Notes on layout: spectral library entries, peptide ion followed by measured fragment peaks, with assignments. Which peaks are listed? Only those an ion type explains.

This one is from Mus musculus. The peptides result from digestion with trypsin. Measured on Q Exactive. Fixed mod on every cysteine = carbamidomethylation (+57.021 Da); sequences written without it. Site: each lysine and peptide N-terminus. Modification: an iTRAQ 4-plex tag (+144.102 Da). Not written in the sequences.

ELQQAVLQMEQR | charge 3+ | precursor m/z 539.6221
[101.071 16] (immonium Q)
[102.055 4] (immonium E)
[145.108 8] (whole tag)
[158.092 7] (y1-NH3)
[175.119 31] (y1)
[242.150 15] (internal LQ)
[246.157 5] (a1)
[274.152 14] (b1)
[286.151 13] (y2-NH3)
[303.177 41] (y2)
[337.158 9] (y5-H2O^2)
[387.236 31] (b2)
[389.149 6] (internal QME)
[415.193 4] (y3-NH3)
[432.220 18] (y3)
[487.300 9] (a3)
[515.295 74] (b3)
[546.235 6] (y4-NH3)
[563.261 53] (y4)
[615.359 11] (a4)
[643.354 98] (b4)
[673.309 15] (y5-H2O)
[674.293 25] (y5-NH3)
[686.397 7] (a5)
[691.320 64] (y5)
[697.364 9] (b5-NH3)
[714.391 92] (b5)
[787.378 4] (y6-NH3)
[804.404 100] (y6)
[813.459 25] (b6)
[903.472 27] (y7)
[974.510 7] (y8)
Match probability: 99%

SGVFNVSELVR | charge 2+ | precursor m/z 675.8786
[120.081 26] (immonium F)
[145.108 47] (whole tag)
[158.092 15] (y1-NH3)
[175.119 100] (y1)
[204.146 18] (a1)
[217.082 8] (internal SE)
[232.141 23] (b1)
[257.161 14] (y2-NH3)
[262.118 11] (internal FN)
[274.187 8] (y2)
[289.162 31] (b2)
[330.165 10] (internal SEL)
[360.236 72] (a3)
[361.185 7] (internal VFN)
[370.245 6] (y3-NH3)
[387.271 26] (y3)
[388.231 65] (b3)
[507.304 10] (a4)
[535.301 21] (b4)
[603.346 28] (y5)
[649.342 47] (b5)
[666.878 6] (parent-H2O^2)
[667.370 6] (parent-NH3^2)
[702.412 19] (y6)
[720.416 7] (a6)
[748.412 18] (b6)
[799.433 10] (y7-NH3)
[816.457 41] (y7)
[835.446 7] (b7)
[946.476 11] (b8-H2O)
[963.526 89] (y8)
[1062.594 11] (y9)
[1077.574 7] (b9)
[1119.615 58] (y10)
Match probability: 99%

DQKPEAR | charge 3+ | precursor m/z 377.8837
[112.087 9] (immonium R-NH3)
[145.109 33] (whole tag)
[158.092 26] (y1-NH3)
[175.119 80] (y1)
[199.108 8] (internal PE-CO)
[227.102 12] (internal PE)
[229.129 13] (y2-NH3)
[246.156 100] (y2)
[298.139 10] (internal PEA)
[330.699 29] (b3^2)
[363.721 5] (y5-H2O^2)
[370.256 16] (internal KP)
[372.207 5] (parent-NH3^3)
[372.728 66] (y5^2)
[375.199 9] (y3)
[388.195 25] (b2)
[435.233 6] (b5-NH3^2)
[443.747 19] (b5^2)
[455.223 12] (y4-NH3)
[472.251 37] (y4)
[481.287 5] (internal KPE-H2O)
[499.300 9] (internal KPE)
[744.448 4] (y5)
Match probability: 99%

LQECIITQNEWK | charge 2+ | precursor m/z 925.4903
[133.043 7] (immonium C(cam))
[145.108 67] (whole tag)
[159.091 18] (immonium W)
[230.113 13] (internal TQ)
[230.198 18] (a1)
[246.127 9] (internal CI-CO)
[258.108 9] (internal QE)
[258.193 31] (b1)
[274.121 7] (internal CI)
[290.080 10] (internal EC)
[291.215 89] (y1)
[358.257 6] (a2)
[386.251 34] (b2)
[403.164 7] (internal ECI)
[418.139 16] (internal QEC)
[460.267 13] (y2-NH3)
[473.199 7] (internal TQNE)
[477.294 100] (y2)
[487.301 15] (a3)
[515.294 59] (b3)
[531.222 7] (internal QECI)
[588.326 26] (y8^2)
[606.338 17] (y3)
[647.331 28] (a4)
[658.299 6] (b4-NH3)
[675.326 64] (b4)
[703.352 8] (y4-NH3)
[720.380 32] (y4)
[760.415 11] (a5)
[771.381 6] (b5-NH3)
[788.410 35] (b5)
[830.425 6] (y5-H2O)
[831.411 15] (y5-NH3)
[848.441 11] (y5)
[901.495 18] (b6)
[931.476 7] (y6-H2O)
[932.461 7] (y6-NH3)
[949.486 38] (y6)
[1062.567 20] (y7)
Match probability: 99%

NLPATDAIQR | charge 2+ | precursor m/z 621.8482
[145.108 40] (whole tag)
[158.092 7] (y1-NH3)
[175.119 39] (y1)
[231.156 9] (a1)
[259.152 55] (b1)
[286.151 8] (y2-NH3)
[344.240 10] (a2)
[372.236 15] (b2)
[436.240 5] (y8^2)
[456.209 10] (internal PATDA)
[487.299 42] (y4)
[569.294 7] (internal PATDAI)
[703.375 8] (y6)
[756.403 8] (b6)
[774.410 12] (y7)
[827.438 7] (b7)
[854.441 6] (y8-NH3)
[871.463 100] (y8)
[984.548 19] (y9)
Match probability: 99%